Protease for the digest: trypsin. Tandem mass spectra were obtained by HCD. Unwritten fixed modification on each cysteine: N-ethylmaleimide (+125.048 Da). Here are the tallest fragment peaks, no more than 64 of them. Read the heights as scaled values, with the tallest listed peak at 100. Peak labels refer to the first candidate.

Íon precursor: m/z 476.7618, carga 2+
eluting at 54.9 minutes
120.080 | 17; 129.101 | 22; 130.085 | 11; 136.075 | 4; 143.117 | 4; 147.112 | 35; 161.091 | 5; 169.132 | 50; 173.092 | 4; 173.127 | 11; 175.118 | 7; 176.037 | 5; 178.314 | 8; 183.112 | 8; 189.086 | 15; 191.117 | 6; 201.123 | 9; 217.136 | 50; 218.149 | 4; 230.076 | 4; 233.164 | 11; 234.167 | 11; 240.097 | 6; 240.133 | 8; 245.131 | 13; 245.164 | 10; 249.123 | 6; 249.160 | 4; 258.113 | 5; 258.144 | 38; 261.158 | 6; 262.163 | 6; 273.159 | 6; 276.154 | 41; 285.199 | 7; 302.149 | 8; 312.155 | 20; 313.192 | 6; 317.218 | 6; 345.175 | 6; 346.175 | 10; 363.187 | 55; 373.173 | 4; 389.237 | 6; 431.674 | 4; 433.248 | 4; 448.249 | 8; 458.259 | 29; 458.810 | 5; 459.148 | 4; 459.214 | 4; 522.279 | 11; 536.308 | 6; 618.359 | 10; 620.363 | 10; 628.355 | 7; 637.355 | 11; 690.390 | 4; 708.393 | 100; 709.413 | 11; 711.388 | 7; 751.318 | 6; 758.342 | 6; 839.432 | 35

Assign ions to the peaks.
  147.11 y1 +K
  276.15 y2 +E
  389.24 y3 +I
  536.31 y4 +F
  637.36 y5 +T
  708.39 y6 +A
  839.43 y7 +M
  245.13 b2 +LM
  129.10 y1-H2O
  130.09 y1-NH3
  258.14 y2-H2O
  217.14 a2
  173.09 int(AT)
  233.16 int(FI-CO)
  249.12 int(TF)
  261.16 int(FI)
  120.08 Imm-F

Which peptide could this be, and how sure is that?
* LMATFIEK	near certain, 99%

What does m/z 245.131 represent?
Ion b2 is the peak at m/z 245.131: the first 2 residues (LM), charge 1+.

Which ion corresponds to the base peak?
Assignment for m/z 708.393: y6, i.e. the last 6 residues (ATFIEK), charge 1+.

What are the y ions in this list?
y1, y2, y3, y4, y5, y6 and y7.

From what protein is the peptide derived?
Cytosine deaminase (RHTO0S_27e01596g, A0A061BNG6, Rhodotorula toruloides), residues 147 to 154; number of other genes with the same peptide: 2.